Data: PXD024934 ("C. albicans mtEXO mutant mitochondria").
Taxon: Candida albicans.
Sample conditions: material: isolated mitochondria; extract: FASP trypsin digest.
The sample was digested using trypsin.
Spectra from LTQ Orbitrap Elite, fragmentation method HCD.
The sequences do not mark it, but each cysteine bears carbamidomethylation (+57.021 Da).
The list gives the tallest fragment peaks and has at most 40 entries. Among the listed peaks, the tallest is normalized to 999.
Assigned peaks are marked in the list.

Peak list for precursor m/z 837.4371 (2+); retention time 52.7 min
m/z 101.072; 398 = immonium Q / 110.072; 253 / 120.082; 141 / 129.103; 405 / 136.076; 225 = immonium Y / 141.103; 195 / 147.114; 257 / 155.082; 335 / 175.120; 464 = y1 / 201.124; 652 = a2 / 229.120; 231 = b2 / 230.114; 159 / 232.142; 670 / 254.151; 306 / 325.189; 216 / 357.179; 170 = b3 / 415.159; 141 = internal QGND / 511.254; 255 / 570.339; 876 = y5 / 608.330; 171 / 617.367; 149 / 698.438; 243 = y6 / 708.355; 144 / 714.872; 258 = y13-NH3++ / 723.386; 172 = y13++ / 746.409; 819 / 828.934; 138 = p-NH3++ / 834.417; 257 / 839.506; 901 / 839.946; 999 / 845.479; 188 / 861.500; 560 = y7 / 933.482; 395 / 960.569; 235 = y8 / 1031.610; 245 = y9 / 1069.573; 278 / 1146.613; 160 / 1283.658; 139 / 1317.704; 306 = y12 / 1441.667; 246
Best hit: DIQGNDAVYKPNAIR (confidence 0.99)
Modifications: none | Explained intensity: 40% | Bond coverage: 8 of 14 | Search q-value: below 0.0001 | Measured neutral mass: 1672.860 Da